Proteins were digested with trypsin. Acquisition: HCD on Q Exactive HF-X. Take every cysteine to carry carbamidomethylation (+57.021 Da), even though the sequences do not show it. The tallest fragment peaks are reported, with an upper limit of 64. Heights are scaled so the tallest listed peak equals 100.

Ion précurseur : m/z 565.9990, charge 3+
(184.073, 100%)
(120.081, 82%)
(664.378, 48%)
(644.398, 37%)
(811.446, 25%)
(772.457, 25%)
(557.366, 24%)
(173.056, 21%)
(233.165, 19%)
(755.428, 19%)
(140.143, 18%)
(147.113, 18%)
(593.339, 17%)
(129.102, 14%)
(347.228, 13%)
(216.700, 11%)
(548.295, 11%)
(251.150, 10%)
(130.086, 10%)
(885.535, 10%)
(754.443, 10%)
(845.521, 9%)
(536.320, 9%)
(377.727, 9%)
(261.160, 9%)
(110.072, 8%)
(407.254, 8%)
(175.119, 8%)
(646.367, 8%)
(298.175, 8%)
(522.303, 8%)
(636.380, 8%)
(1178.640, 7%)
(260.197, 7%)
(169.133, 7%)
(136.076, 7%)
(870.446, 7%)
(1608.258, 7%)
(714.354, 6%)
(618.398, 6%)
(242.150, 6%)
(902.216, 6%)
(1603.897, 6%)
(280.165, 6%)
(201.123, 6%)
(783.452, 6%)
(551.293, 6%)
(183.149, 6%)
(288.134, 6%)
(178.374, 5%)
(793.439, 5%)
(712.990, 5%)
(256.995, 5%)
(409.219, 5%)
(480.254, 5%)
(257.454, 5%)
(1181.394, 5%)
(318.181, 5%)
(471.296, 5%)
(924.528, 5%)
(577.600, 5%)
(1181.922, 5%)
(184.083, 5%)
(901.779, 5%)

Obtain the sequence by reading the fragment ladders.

For precursor m/z 565.9990 and charge 3+: neutral mass 1694.975 Da.

y ladder (C-terminus first), start = water + proton (19.018):
y1 147.113: +128.095 = K
y2 260.197: +113.084 = L/I
y3 347.228: +87.031 = S
y5 557.366: +210.138 = a gap (could be L/I + P, in either order)
y6 644.398: +87.032 = S
y7 772.457: +128.059 = Q
y8 885.535: +113.078 = L/I
What is left from the last y ion to MH+: 810.45 = a gap, not read here

The b series goes from the N-terminus, and its starting value is a proton (1.007):
b2 251.150: +250.143 = a gap (could be H + L/I, in either order)
b4 409.219: +158.069 = a gap (could be A + S, or G + T, in either order)
b5 522.303: +113.084 = L/I
b6 593.339: +71.036 = A
b7 664.378: +71.039 = A
b8 811.446: +147.068 = F
b9 924.528: +113.082 = L/I

What the steps support is [250.143][158.069]LAAFLQS[210.138]SLK; they leave the rest open. L is written for L/I.

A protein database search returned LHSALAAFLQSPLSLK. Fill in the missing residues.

250.143 = LH (calculated 250.143)
158.069 = SA (calculated 158.069)
210.138 = PL (calculated 210.137)
Whole peptide: calculated 1694.972 Da, measured 1694.975.

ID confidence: 99%
Fragment annotation: Imm-H at 110.072 | Imm-F at 120.081 | y1-18 at 129.102 | y1-17 at 130.086 | y1 at 147.113 | int(LS) at 201.123 | int(FL-28) at 233.165 | int(LQ) at 242.150 | b2 at 251.150 | y2 at 260.197 | int(FL) at 261.160 | int(SPL-18) at 280.165 | int(SPL) at 298.175 | y3 at 347.228 | y7-18^2 at 377.727 | b4 at 409.219 | b5 at 522.303 | y5 at 557.366 | b6 at 593.339 | a7 at 636.380 | y6 at 644.398 | b7-18 at 646.367 | b7 at 664.378 | y7-18 at 754.443 | y7-17 at 755.428 | y7 at 772.457 | a8 at 783.452 | b8-18 at 793.439 | b8 at 811.446 | y8 at 885.535 | b9 at 924.528